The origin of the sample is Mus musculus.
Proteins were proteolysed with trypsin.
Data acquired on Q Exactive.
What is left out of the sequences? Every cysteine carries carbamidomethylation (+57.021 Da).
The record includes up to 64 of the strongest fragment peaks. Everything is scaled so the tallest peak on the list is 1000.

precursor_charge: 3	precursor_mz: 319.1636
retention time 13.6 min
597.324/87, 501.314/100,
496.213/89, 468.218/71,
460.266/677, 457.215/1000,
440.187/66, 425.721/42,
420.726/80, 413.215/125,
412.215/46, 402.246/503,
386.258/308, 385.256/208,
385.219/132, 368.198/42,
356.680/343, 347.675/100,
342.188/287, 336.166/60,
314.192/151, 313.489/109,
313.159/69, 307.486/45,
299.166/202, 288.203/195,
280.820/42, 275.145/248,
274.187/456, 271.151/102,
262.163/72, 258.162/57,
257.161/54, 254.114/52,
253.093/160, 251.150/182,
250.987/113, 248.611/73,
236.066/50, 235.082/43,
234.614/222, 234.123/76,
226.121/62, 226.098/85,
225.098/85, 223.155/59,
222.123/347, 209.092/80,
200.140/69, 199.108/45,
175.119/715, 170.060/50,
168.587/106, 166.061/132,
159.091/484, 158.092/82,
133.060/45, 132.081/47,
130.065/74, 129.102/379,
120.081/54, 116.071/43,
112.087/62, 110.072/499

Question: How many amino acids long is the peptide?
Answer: It has 7 residues.

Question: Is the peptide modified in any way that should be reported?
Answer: No, there is none to report.

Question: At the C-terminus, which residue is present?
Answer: Arginine, R.

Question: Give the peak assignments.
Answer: H immonium at 110.072, R-NH3 immonium at 112.087, y1-NH3+ at 158.092, W immonium at 159.091, y1+ at 175.119, y3-NH3++ at 222.123, internal DH-CO at 225.098, b2-H2O+ at 226.121, b4++ at 248.611, internal DH at 253.093, y2-NH3+ at 257.161, y2+ at 274.187, y6+++ at 280.820, y4++ at 299.166, precursor-H2O+++ at 313.159, precursor-NH3+++ at 313.489, y5-H2O++ at 347.675, y5++ at 356.680, y6-NH3++ at 412.215, y6++ at 420.726, y3+ at 460.266, a4+ at 468.218, b4+ at 496.213, y4+ at 597.324

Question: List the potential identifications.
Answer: {"DKDHWVR": "99%"}